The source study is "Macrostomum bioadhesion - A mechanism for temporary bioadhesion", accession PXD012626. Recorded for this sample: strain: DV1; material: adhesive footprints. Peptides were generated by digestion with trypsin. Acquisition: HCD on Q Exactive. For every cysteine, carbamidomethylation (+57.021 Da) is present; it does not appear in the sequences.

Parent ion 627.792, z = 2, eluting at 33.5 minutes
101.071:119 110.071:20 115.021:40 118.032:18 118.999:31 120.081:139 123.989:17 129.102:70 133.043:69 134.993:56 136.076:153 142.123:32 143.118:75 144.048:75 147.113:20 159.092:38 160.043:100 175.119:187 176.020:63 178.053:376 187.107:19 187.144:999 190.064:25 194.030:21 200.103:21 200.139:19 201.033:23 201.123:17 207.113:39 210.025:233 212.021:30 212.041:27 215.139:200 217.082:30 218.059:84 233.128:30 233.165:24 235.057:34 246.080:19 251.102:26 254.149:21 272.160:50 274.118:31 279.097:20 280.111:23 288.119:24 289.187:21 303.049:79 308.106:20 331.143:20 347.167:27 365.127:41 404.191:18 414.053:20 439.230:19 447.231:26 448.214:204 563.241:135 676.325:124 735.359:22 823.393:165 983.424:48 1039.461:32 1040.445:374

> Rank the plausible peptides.
TLGCFIDTGDR 0.99

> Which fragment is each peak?
175.119 y1, 347.167 y3, 448.214 y4, 563.241 y5, 676.325 y6, 823.393 y7, 983.424 y8, 1040.445 y9, 215.139 b2, 272.160 b3, 254.149 b3-H2O, 187.144 a2, 190.064 int(GC-CO), 217.082 int(DT), 218.059 int(GC), 280.111 int(CF-CO), 308.106 int(CF), 331.143 int(LGC), 365.127 int(GCF), 120.081 imm(F), 133.043 imm(C(cam))

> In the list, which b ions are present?
b2 and b3.

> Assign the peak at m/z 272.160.
m/z 272.160 = b3; the first 3 residues (TLG), charge 1+.